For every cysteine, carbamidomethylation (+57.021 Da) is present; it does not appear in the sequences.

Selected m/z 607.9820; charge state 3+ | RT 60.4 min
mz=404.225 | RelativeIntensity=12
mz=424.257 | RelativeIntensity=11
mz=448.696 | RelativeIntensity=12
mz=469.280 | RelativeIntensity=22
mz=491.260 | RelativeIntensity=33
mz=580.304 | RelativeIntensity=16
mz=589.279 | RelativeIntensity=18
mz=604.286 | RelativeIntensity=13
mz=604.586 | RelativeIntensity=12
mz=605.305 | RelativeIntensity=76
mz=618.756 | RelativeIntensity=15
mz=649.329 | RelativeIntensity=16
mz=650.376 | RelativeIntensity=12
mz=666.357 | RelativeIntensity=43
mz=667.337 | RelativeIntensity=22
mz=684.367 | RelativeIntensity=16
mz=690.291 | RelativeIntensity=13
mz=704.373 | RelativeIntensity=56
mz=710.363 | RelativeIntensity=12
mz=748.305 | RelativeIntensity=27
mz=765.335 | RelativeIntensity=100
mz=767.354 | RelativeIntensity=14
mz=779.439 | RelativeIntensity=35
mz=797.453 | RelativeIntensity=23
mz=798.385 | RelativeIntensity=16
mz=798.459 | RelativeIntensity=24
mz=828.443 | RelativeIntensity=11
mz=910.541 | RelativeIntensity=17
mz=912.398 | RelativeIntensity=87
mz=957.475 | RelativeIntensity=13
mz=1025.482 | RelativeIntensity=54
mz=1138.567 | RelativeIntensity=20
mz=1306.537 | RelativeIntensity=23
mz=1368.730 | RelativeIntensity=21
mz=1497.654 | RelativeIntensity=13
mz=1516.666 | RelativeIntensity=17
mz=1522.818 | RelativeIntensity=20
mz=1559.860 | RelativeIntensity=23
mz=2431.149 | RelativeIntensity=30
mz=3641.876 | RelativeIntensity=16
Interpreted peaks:
- y3, 404.23
- b4, 469.28
- y4, 491.26
- b5-NH3, 580.30
- y5, 605.31
- b6-H2O, 666.36
- b6-NH3, 667.34
- b6, 684.37
- y6-NH3, 748.31
- y6, 765.34
- b7-H2O, 779.44
- b7, 797.45
- b8, 910.54
- y7, 912.40
- y8, 1025.48
- y9, 1138.57
Top hit: LQINQSIIFCNSTQR
Estimated confidence: confident, 98%
Modified residues: only the fixed ones; Calculated mass: 1820.9203 Da; Error: +2.1 ppm; Bonds covered: 8 of 14; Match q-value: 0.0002; Residues the ladder does not order: L1-N4, Q5-S6, T13-R15

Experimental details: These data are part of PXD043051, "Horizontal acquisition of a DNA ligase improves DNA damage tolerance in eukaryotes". Material from Adineta vaga was analysed. The peptides come from proteins digested with trypsin. The data come from timsTOF Pro.